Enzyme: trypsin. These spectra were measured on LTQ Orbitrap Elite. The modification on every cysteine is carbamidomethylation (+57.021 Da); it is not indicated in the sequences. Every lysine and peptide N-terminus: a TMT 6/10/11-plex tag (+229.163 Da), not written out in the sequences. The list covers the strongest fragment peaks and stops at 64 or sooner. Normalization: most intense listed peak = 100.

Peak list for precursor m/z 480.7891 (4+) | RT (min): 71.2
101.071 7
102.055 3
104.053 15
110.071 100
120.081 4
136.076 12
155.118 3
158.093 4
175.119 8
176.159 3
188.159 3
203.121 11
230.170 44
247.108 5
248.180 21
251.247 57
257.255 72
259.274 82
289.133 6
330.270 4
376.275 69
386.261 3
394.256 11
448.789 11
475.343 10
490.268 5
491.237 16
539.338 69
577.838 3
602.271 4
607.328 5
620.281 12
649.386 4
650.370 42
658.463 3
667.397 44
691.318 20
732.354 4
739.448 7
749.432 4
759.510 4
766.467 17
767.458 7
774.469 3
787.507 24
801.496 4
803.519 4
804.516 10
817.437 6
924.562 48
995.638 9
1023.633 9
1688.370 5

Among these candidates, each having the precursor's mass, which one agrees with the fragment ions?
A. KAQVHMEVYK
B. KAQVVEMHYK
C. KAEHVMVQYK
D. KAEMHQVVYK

C = KAEHVMVQYK.

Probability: 0.99
Matched peaks: 101.071 -> Imm-Q, 102.055 -> Imm-E, 104.053 -> Imm-M, 110.071 -> Imm-H, 136.076 -> Imm-Y, 230.170 -> cleaved tag, 376.275 -> y1, 394.256 -> b3²⁺, 539.338 -> y2, 577.838 -> b6²⁺, 649.386 -> y3-H2O, 650.370 -> y3-NH3, 658.463 -> b2, 667.397 -> y3, 749.432 -> y4-NH3, 759.510 -> a3, 766.467 -> y4, 787.507 -> b3, 924.562 -> b4, 995.638 -> a5, 1023.633 -> b5